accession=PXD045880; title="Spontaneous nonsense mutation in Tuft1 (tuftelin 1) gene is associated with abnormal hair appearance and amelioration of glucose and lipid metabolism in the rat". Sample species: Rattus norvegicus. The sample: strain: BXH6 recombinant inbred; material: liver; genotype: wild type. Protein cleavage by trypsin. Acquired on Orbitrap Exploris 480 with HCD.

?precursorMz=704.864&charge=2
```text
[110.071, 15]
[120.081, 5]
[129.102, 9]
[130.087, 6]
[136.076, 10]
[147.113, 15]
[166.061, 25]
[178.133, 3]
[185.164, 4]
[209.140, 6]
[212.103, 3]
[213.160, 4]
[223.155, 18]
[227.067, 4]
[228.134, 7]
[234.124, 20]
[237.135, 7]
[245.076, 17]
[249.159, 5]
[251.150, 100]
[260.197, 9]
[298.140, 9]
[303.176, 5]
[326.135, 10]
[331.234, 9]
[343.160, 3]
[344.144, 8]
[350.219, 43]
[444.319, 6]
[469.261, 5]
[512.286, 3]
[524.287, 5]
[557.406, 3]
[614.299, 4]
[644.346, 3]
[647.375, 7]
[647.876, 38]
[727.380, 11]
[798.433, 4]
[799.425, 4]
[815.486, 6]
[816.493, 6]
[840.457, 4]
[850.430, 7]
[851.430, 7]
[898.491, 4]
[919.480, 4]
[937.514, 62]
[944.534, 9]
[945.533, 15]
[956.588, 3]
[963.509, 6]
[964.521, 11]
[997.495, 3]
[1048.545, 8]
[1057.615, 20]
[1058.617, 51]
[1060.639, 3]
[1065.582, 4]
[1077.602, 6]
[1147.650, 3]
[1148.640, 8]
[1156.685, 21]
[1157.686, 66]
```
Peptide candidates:
  EDVQPLSQAFFK (0.99)
Elemental formula: C65H97N15O20
Monoisotopic mass: 1407.7034 Da
Intensity explained: 22%
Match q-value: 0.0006
Order not shown by the fragments: E1-D2, S7-Q8, A9-F11
Assignments:
```text
[110.071, 15] (none)
[120.081, 5] (imm. F)
[129.102, 9] (y1-H2O)
[130.087, 6] (y1-NH3)
[136.076, 10] (none)
[147.113, 15] (y1)
[166.061, 25] (none)
[178.133, 3] (none)
[185.164, 4] (none)
[209.140, 6] (none)
[212.103, 3] (none)
[213.160, 4] (none)
[223.155, 18] (none)
[227.067, 4] (b2-H2O)
[228.134, 7] (none)
[234.124, 20] (none)
[237.135, 7] (none)
[245.076, 17] (b2)
[249.159, 5] (none)
[251.150, 100] (none)
[260.197, 9] (none)
[298.140, 9] (none)
[303.176, 5] (none)
[326.135, 10] (b3-H2O)
[331.234, 9] (none)
[343.160, 3] (internal-DVQ)
[344.144, 8] (b3)
[350.219, 43] (none)
[444.319, 6] (none)
[469.261, 5] (y8++)
[512.286, 3] (y4)
[524.287, 5] (y9-H2O++)
[557.406, 3] (none)
[614.299, 4] (none)
[644.346, 3] (none)
[647.375, 7] (none)
[647.876, 38] (none)
[727.380, 11] (y6)
[798.433, 4] (none)
[799.425, 4] (none)
[815.486, 6] (none)
[816.493, 6] (none)
[840.457, 4] (y7)
[850.430, 7] (none)
[851.430, 7] (none)
[898.491, 4] (none)
[919.480, 4] (none)
[937.514, 62] (y8)
[944.534, 9] (none)
[945.533, 15] (none)
[956.588, 3] (none)
[963.509, 6] (none)
[964.521, 11] (none)
[997.495, 3] (none)
[1048.545, 8] (y9-NH3)
[1057.615, 20] (none)
[1058.617, 51] (none)
[1060.639, 3] (none)
[1065.582, 4] (y9)
[1077.602, 6] (none)
[1147.650, 3] (none)
[1148.640, 8] (none)
[1156.685, 21] (none)
[1157.686, 66] (none)
```
Likely also present: LHVLEEELLALK, charge 2, m/z 703.92; its peaks: 251.150 (b2), 260.197 (y2), 331.234 (y3), 350.219 (b3), 444.319 (y4), 815.486 (y7), 850.430 (b7), 944.534 (y8), 963.509 (b8), 1057.615 (y9), 1156.685 (y10)